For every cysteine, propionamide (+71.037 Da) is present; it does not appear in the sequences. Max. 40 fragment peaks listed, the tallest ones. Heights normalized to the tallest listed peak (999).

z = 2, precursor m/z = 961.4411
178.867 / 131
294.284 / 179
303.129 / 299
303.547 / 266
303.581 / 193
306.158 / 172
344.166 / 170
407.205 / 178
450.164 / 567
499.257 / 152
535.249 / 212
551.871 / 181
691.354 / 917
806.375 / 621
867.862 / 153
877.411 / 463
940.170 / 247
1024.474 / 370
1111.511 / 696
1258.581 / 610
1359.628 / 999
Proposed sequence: SSQM(+15.99)ITFSFAN(+0.98)GGVATMR
Confidence: 99%
Mods: oxidation on M4 and deamidation on N11; Formula: C81H128N22O28S2; Calculated mass: 1920.8710 Da; Intensity explained: 76%; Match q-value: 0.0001; Taxon: Bos taurus; Precursor neutral mass: 1920.868 Da
Peak labels: 306.158 y2 +MR, 407.205 y3 +T, 691.354 y7, 806.375 y8 +N(+0.98), 877.411 y9 +A, 1024.474 y10 +F, 1111.511 y11 +S, 1258.581 y12 +F, 1359.628 y13 +T, 303.129 b3 +SSQ, 450.164 b4 +M(+15.99)

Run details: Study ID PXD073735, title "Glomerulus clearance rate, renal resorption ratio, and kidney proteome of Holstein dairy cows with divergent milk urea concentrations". The sample material stems from Bos taurus. The protease used was trypsin. These spectra were measured on Q Exactive HF.